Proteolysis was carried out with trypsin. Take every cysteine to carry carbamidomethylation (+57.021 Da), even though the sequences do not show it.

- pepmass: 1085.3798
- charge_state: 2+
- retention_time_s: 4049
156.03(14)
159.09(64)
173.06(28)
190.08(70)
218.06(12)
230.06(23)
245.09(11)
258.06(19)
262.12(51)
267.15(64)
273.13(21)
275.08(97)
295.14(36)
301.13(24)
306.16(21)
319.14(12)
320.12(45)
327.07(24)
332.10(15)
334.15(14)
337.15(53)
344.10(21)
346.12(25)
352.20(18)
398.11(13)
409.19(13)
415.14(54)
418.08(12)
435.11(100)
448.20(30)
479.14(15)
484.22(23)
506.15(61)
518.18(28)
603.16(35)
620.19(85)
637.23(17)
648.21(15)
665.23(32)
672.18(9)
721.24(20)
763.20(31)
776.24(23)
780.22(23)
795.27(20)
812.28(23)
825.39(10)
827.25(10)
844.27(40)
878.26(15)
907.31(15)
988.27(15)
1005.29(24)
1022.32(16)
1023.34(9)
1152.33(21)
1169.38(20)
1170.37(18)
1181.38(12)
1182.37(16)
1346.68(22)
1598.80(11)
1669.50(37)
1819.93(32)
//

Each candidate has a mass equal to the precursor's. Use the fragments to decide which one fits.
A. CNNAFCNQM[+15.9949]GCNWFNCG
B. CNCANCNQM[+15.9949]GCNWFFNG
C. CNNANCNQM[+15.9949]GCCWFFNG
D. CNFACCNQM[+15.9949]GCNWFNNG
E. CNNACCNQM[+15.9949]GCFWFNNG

It's B: CNCANCNQM[+15.9949]GCNWFFNG.

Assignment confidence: fairly confident
Next best: CNCANCNQMGCNW[+15.9949]FFNG (doubtful)
Fragment annotation (first sequence):
190.08 → y2
337.15 → y3
484.22 → y4
275.08 → b2
435.11 → b3
506.15 → b4
620.19 → b5
780.22 → b6
1022.32 → b8
173.06 → y2-NH3
319.14 → y3-H2O
320.12 → y3-NH3
258.06 → b2-NH3
418.08 → b3-NH3
603.16 → b5-NH3
763.20 → b6-NH3
1005.29 → b8-NH3
1152.33 → b9-NH3
1669.50 → b13-NH3
218.06 → internal GC
262.12 → internal FN
267.15 → internal FF-CO
273.13 → internal NW-CO
295.14 → internal FF
301.13 → internal NW
306.16 → internal WF-CO
332.10 → internal GCN
334.15 → internal WF
346.12 → internal NCA
409.19 → internal FFN
448.20 → internal NWF
479.14 → internal M[+15.9949]GCN
518.18 → internal GCNW
159.09 → imm W